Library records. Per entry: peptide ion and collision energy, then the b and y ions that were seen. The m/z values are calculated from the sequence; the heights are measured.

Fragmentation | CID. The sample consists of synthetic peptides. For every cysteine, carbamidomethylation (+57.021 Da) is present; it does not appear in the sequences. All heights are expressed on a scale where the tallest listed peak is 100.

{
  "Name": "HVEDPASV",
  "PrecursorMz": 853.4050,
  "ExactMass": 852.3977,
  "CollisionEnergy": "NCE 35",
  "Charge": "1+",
  "msms": [[366.177, 6, "b3"], [373.208, 15, "y4"], [481.204, 100, "b4"], [488.235, 4, "y5"], [578.257, 3, "b5"], [617.278, 6, "y6"], [649.294, 22, "b6"], [716.346, 2, "y7"], [736.326, 33, "b7"]]
}

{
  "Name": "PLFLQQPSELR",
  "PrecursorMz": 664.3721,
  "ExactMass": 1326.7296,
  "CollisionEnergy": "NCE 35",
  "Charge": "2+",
  "msms": [[211.144, 13, "b2"], [288.203, 11, "y2"], [301.169, 2, "y5++"], [358.213, 30, "b3"], [417.246, 3, "y3"], [429.227, 2, "y7++"], [471.297, 17, "b4"], [485.769, 2, "y8++"], [504.278, 4, "y4"], [559.304, 14, "y9++"], [599.355, 31, "b5"], [601.330, 100, "y5"], [615.846, 9, "y10++"], [727.414, 42, "b6"], [729.389, 52, "y6"], [824.466, 3, "b7"], [857.448, 67, "y7"], [911.499, 1, "b8"], [970.532, 33, "y8"], [1040.541, 12, "b9"], [1117.600, 48, "y9"], [1153.625, 7, "b10"], [1230.684, 2, "y10"]]
}

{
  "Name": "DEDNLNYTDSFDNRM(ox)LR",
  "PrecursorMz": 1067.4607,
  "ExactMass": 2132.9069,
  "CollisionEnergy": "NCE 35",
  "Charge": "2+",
  "msms": [[527.759, 7, "y8++"], [587.231, 13, "b5"], [705.382, 40, "y5"], [864.337, 20, "b7"], [887.912, 80, "y14++"], [945.426, 27, "y15++"], [965.385, 7, "b8"], [1009.947, 100, "y16++"], [1054.510, 53, "y8"], [1080.412, 13, "b9"], [1429.539, 20, "b12"]]
}

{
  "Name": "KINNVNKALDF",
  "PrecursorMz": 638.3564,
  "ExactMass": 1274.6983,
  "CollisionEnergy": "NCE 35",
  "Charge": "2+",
  "msms": [[242.186, 3, "b2"], [281.113, 8, "y2"], [342.195, 2, "b6++"], [356.229, 5, "b3"], [394.197, 2, "y3"], [406.243, 5, "b7++"], [441.761, 4, "b8++"], [460.745, 1, "y8++"], [465.234, 2, "y4"], [470.272, 4, "b4"], [498.303, 30, "b9++"], [517.767, 2, "y9++"], [555.817, 100, "b10++"], [569.341, 10, "b5"], [574.309, 6, "y10++"], [593.329, 13, "y5"], [683.383, 5, "b6"], [707.372, 11, "y6"], [806.441, 5, "y7"], [811.478, 15, "b7"], [882.516, 9, "b8"], [920.484, 8, "y8"], [995.600, 13, "b9"], [1034.526, 13, "y9"], [1110.627, 2, "b10"], [1147.611, 9, "y10"]]
}

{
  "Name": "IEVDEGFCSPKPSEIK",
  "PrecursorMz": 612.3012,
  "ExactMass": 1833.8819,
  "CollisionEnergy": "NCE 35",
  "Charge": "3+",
  "msms": [[243.134, 11, "b2"], [260.197, 2, "y2"], [342.202, 2, "b3"], [596.805, 1, "y10++"], [625.316, 7, "y11++"], [689.837, 8, "y12++"], [747.351, 23, "y13++"], [788.353, 3, "b14++"], [796.885, 100, "y14++"], [798.472, 14, "y7"], [861.406, 13, "y15++"]]
}

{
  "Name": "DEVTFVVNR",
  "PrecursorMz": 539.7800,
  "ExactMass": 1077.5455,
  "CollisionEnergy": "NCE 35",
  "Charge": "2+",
  "msms": [[175.119, 1, "y1"], [244.153, 2, "y4++"], [245.077, 40, "b2"], [289.162, 18, "y2"], [344.145, 32, "b3"], [388.230, 41, "y3"], [417.745, 12, "y7++"], [445.193, 32, "b4"], [482.267, 13, "y8++"], [487.299, 50, "y4"], [592.261, 11, "b5"], [634.367, 55, "y5"], [691.330, 28, "b6"], [735.415, 100, "y6"], [790.398, 18, "b7"], [834.483, 44, "y7"], [904.441, 3, "b8"]]
}

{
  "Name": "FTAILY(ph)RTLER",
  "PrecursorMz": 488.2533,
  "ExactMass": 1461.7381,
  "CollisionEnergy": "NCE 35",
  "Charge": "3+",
  "msms": [[175.119, 2, "y1"], [249.123, 16, "b2"], [304.162, 3, "y2"], [320.160, 2, "b3"], [433.245, 5, "b4"], [459.216, 9, "y6++"], [473.233, 5, "b7++"], [515.758, 38, "y7++"], [523.757, 1, "b8++"], [546.329, 1, "b5"], [572.300, 38, "y8++"], [580.299, 1, "b9++"], [607.818, 100, "y9++"], [658.342, 24, "y10++"]]
}

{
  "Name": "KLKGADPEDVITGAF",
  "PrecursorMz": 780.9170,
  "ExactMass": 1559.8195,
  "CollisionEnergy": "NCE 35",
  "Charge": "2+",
  "msms": [[237.123, 1, "y2"], [242.186, 1, "b2"], [370.281, 3, "b3"], [395.193, 7, "y4"], [498.340, 4, "b5"], [508.277, 4, "y5"], [527.282, 2, "b10++"], [583.824, 5, "b11++"], [607.345, 6, "y6"], [613.367, 64, "b6"], [634.348, 19, "b12++"], [662.859, 12, "b13++"], [698.378, 100, "b14++"], [716.870, 2, "y14++"], [722.372, 1, "y7"], [839.462, 4, "b8"], [948.467, 50, "y9"], [954.489, 17, "b9"], [1053.557, 14, "b10"], [1063.494, 1, "y10"], [1166.642, 32, "b11"], [1191.553, 2, "y12"], [1267.689, 4, "b12"], [1319.648, 2, "y13"]]
}

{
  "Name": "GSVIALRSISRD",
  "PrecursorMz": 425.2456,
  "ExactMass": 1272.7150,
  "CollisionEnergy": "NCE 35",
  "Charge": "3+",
  "msms": [[145.061, 2, "b2"], [244.129, 5, "b3"], [349.221, 10, "b7++"], [357.213, 8, "b4"], [367.201, 5, "y6++"], [377.178, 44, "y3"], [392.737, 3, "b8++"], [449.279, 14, "b9++"], [459.262, 40, "y8++"], [490.262, 2, "y4"], [515.804, 100, "y9++"], [541.334, 1, "b6"], [565.338, 21, "y10++"], [577.294, 13, "y5"], [784.468, 1, "b8"]]
}